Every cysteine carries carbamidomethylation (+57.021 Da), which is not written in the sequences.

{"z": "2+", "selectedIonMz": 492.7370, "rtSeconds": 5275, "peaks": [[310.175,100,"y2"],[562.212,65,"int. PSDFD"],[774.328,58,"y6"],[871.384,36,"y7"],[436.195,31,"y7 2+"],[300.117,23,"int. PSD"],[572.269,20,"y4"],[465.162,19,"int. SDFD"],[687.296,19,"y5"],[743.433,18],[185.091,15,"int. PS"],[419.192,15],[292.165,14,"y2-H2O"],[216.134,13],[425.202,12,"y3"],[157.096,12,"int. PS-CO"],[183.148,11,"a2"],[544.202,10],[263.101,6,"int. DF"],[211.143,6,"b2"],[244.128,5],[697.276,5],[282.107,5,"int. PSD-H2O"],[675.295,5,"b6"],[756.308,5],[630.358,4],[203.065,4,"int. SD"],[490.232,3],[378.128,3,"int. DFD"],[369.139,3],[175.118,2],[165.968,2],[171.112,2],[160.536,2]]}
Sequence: IPSDFDYK
Confidence: 0.99
Modified residues: none; Molecular formula: C46H65N9O15; Error: -0.6 ppm; Observed mass: 983.459 Da

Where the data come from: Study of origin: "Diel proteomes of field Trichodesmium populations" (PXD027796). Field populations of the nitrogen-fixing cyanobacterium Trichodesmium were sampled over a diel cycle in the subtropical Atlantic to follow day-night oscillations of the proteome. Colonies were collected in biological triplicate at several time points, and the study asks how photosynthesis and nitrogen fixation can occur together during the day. Recorded for this sample: organism: Trichodesmium; material: colonies of mixed morphology; setting: open ocean surface, subtropical Atlantic; extract: SDS protein extract, tryptic digest. The digesting enzyme was trypsin. Instrument: Q Exactive HF.